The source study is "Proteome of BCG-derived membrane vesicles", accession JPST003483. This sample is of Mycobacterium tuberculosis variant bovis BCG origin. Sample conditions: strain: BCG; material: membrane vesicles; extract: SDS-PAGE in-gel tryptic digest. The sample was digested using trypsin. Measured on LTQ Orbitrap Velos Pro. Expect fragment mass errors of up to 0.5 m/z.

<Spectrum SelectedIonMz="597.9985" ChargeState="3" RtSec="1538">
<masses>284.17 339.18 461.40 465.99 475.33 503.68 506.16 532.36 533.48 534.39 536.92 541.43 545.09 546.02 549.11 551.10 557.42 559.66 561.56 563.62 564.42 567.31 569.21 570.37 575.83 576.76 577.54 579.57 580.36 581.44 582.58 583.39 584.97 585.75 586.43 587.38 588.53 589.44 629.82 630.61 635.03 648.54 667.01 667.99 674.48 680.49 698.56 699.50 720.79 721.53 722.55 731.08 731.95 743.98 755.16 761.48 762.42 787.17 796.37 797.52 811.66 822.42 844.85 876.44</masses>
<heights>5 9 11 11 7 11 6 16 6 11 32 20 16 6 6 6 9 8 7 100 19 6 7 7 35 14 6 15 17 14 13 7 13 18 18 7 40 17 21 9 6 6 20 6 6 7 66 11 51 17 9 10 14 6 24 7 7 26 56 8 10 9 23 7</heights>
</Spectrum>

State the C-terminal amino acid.
K (lysine).

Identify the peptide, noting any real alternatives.
#1 GILLHADPVDSAAATGRK [0.99]

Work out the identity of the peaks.
284.17: b3, 461.40: y4, 532.36: y5, 533.48: y5 iso1, 534.39: b5, 536.92: y11++, 586.43: b12-H2O++ or y6-NH3, 629.82: y13++, 674.48: y7, 698.56: y14++, 755.16: y15++, 761.48: y8, 811.66: y16++, 876.44: y9

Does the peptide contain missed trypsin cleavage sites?
1, namely after R17.